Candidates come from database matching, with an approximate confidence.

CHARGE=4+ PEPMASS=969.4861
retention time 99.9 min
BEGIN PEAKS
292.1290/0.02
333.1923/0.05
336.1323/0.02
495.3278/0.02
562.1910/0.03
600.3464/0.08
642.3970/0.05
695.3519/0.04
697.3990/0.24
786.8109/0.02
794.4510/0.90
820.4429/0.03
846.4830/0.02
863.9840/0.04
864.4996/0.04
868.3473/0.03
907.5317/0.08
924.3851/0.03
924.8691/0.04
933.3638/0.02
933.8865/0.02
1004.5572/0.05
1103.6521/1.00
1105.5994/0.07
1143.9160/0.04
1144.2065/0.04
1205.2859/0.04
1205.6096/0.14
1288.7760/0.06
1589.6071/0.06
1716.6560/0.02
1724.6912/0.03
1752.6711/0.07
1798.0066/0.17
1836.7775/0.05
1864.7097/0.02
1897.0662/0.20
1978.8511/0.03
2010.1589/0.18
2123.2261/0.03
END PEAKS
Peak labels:
  333.19 y3 +ASR
  600.35 y6 +PVA
  697.40 y7 +P
  794.45 y8 +P
  907.53 y9 +I
  1103.65 y11 +PV
  1288.78 y13 +GK
  863.98 y17++
  1798.01 y18 +A
  1897.07 y19 +V
  2010.16 y20 +L
  2123.23 y21 +L
  562.19 b5
  1589.61 b14
  1752.67 b15 +Y
  1978.85 b17 +LL
  786.81 b14-NH3++
  868.35 b15-NH3++
  924.39 b16-H2O++
  924.87 b16-NH3++
  1724.69 a15
  292.13 internal SGF
Likeliest peptide: TC(cam)GQDGQQVDHTFDYLLVASGFFGKPVIPPPVAASR, probability 0.90
Monoisotopic mass: 3873.9148 Da; Precursor mass error: +0.1 ppm; Matched intensity: 82%; Bond coverage: 14 of 35; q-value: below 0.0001; Order not shown by the fragments: T1-D5, G6-D14, S20-F23, G24-K25, P26-V27, P31-A33, A34-R36

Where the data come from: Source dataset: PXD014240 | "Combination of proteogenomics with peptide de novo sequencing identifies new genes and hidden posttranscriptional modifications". Organism(s): Sordaria macrospora. Conditions of this sample: strain: R19027 (wild type); genotype: wild type; genome: PRJNA391581; material: mycelium; time: 7 days; medium: BMM liquid medium; method: trypsin digestion, pH 8. Proteins were digested with trypsin.